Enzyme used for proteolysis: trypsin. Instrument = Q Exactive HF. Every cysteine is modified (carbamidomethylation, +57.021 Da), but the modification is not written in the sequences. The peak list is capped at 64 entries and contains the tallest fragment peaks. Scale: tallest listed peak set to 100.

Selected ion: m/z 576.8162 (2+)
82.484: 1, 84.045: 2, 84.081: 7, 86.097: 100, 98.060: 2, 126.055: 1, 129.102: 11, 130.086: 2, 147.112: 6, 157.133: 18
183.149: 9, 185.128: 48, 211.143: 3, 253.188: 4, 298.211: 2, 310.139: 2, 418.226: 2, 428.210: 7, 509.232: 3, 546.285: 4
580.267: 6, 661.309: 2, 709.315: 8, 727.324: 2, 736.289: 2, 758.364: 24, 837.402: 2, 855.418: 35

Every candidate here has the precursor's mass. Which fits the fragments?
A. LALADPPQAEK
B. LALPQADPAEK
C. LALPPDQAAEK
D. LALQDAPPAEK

C, LALPPDQAAEK. b and y ion matches: 5 for A, 6 for B, 9 for C and 5 for D.

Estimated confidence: 99%
Marked peaks:
- immonium E-H2O, 84.045
- immonium K-NH3, 84.081
- immonium L/I, 86.097
- y1-H2O, 129.102
- y1-NH3, 130.086
- y1, 147.112
- a2, 157.133
- internal LP-CO, 183.149
- b2, 185.128
- internal LP, 211.143
- b3, 298.211
- internal PPD, 310.139
- y4, 418.226
- y8^2, 428.210
- internal PPDQA, 509.232
- y5, 546.285
- internal PPDQAA, 580.267
- y6, 661.309
- y7, 758.364
- y8-H2O, 837.402
- y8, 855.418